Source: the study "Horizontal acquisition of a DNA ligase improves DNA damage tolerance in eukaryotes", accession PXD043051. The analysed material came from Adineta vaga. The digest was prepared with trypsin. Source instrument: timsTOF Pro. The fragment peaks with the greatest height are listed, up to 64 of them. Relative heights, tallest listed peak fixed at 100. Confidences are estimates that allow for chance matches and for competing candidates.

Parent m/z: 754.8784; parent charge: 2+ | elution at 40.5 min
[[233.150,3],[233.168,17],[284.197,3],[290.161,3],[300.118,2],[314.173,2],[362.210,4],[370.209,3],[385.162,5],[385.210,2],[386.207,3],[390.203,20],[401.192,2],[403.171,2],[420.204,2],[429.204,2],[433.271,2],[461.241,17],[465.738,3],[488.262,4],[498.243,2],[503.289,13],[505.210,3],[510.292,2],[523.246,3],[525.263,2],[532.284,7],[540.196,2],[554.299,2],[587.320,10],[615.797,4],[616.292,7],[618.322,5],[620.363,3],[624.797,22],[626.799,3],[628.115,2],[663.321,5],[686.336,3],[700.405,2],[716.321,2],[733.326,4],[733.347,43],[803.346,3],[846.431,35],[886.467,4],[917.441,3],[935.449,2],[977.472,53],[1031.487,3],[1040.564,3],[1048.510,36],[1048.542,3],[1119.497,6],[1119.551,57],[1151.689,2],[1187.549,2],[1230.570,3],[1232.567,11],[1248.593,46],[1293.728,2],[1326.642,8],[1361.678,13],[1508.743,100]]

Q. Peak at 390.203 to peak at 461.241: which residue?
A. They sit 71.038 apart, and that matches alanine (A) (residue mass 71.037).

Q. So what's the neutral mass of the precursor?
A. 1507.742 Da; that is (m/z − 1.00728) times 2.

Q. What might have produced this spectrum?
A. FIEAAMIDDKAER, 0.99

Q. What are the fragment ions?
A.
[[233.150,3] unknown,[233.168,17] a2,[284.197,3] unknown,[290.161,3] unknown,[300.118,2] unknown,[314.173,2] IEA internal,[362.210,4] a3,[370.209,3] unknown,[385.162,5] unknown,[385.210,2] IEAA internal,[386.207,3] unknown,[390.203,20] b3,[401.192,2] unknown,[403.171,2] unknown,[420.204,2] unknown,[429.204,2] unknown,[433.271,2] unknown,[461.241,17] b4,[465.738,3] unknown,[488.262,4] unknown,[498.243,2] unknown,[503.289,13] y4,[505.210,3] unknown,[510.292,2] unknown,[523.246,3] unknown,[525.263,2] unknown,[532.284,7] b5,[540.196,2] unknown,[554.299,2] unknown,[587.320,10] unknown,[615.797,4] y11-H2O(2+),[616.292,7] y11-NH3(2+),[618.322,5] y5,[620.363,3] unknown,[624.797,22] y11(2+),[626.799,3] unknown,[628.115,2] unknown,[663.321,5] b6,[686.336,3] unknown,[700.405,2] unknown,[716.321,2] y6-NH3,[733.326,4] unknown,[733.347,43] y6,[803.346,3] unknown,[846.431,35] y7,[886.467,4] unknown,[917.441,3] unknown,[935.449,2] unknown,[977.472,53] y8,[1031.487,3] y9-NH3,[1040.564,3] unknown,[1048.510,36] y9,[1048.542,3] unknown,[1119.497,6] unknown,[1119.551,57] y10,[1151.689,2] unknown,[1187.549,2] unknown,[1230.570,3] y11-H2O,[1232.567,11] unknown,[1248.593,46] y11,[1293.728,2] unknown,[1326.642,8] unknown,[1361.678,13] y12,[1508.743,100] p]

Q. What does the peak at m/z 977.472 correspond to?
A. Assignment for m/z 977.472: y8, i.e. the last 8 residues (MIDDKAER), charge 1+.

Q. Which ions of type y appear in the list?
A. y4, y5, y6, y7, y8, y9, y10, y11 and y12.

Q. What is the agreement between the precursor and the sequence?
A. Taking 754.8743 as the calculated m/z, the error equals +5.4 ppm.